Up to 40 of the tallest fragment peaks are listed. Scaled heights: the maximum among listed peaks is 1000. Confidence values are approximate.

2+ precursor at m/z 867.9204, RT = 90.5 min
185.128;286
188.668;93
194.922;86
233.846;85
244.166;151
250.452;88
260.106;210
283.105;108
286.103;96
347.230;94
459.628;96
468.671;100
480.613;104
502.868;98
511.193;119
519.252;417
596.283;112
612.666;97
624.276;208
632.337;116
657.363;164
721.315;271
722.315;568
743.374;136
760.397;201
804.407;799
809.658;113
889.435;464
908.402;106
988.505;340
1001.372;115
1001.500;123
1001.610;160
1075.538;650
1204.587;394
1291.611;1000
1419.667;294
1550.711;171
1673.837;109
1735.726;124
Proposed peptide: AIMQSESVEQLSQER
Assignment confidence: 99%
Also possible: -
Mods: none
Error: +0.5 ppm
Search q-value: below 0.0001
Protein: CBS domain protein (CT1038, Q8KDK9)
Residues the ladder does not order: A1-I2, S12-R15
Fragment matches:
* 185.128 = b2
* 260.106 = int(MQ)
* 519.252 = y4
* 632.337 = y5
* 743.374 = y6-NH3
* 760.397 = y6
* 889.435 = y7
* 988.505 = y8
* 1075.538 = y9
* 1204.587 = y10
* 1291.611 = y11
* 1419.667 = y12
* 1550.711 = y13

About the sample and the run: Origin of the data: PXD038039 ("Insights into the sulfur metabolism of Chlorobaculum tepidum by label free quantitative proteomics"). The biological material was derived from Chlorobaculum tepidum TLS. Conditions of this sample: material: whole cell lysate; time: 20 hours post incubation. Protease used: trypsin. The method of fragmentation was HCD.